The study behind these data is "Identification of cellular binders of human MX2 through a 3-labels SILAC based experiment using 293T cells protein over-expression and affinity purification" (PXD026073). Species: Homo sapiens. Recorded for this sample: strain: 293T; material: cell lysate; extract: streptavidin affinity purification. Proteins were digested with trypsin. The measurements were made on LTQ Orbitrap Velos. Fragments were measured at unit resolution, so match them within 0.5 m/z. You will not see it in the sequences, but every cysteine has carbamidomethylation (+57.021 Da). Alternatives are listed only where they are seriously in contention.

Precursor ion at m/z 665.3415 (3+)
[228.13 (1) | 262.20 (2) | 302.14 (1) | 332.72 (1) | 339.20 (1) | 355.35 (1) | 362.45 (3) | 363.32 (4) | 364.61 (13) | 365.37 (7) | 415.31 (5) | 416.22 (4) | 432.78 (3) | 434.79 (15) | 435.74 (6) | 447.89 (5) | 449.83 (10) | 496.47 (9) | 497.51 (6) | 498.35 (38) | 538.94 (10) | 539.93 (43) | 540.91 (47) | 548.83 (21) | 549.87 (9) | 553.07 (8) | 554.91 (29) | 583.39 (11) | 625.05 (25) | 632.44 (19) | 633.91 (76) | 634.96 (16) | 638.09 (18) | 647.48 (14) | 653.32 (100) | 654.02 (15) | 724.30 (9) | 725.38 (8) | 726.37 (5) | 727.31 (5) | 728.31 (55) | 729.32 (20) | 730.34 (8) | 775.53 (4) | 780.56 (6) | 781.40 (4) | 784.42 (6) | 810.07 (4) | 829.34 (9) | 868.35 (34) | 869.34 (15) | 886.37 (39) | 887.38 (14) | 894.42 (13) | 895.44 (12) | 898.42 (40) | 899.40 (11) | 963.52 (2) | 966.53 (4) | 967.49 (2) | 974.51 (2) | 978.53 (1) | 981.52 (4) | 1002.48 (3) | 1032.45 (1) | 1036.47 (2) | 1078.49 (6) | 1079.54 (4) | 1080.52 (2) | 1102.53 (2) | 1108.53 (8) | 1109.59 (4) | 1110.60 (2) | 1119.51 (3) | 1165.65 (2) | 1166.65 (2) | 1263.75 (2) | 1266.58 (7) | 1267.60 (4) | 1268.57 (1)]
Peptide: VR(+10.01)EEIFNPLGTPSQNM(+15.99)K(+8.01)
Match confidence: 99%
Precursor error: -1.6 ppm | Bonds covered: 7 of 16 | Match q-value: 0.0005 | Organism: Homo sapiens | Neutral mass: 1993.003 Da
Marked peaks: 728.31 = y6+ | 364.61 = y6++ | 829.34 = y7+ +T | 415.31 = y7++ | 886.37 = y8+ +G | 548.83 = y10++ +PL | 632.44 = y16+++ | 784.42 = b6+ | 898.42 = b7+ +N | 449.83 = b7++ | 498.35 = b8++ +P | 1108.53 = b9+ +L | 554.91 = b9++ | 1165.65 = b10+ +G | 583.39 = b10++ | 1266.58 = b11+ +T | 633.91 = b11++ | 434.79 = y8-H2O++ | 981.52 = y9-H2O+ | 1078.49 = y10-H2O+ | 539.93 = y10-H2O++ | 625.05 = b11-H2O++ | 729.32 = y6+ iso1 | 887.38 = y8+ iso1 | 899.40 = b7+ iso1 | 1109.59 = b9+ iso1 | 1166.65 = b10+ iso1 | 1267.60 = b11+ iso1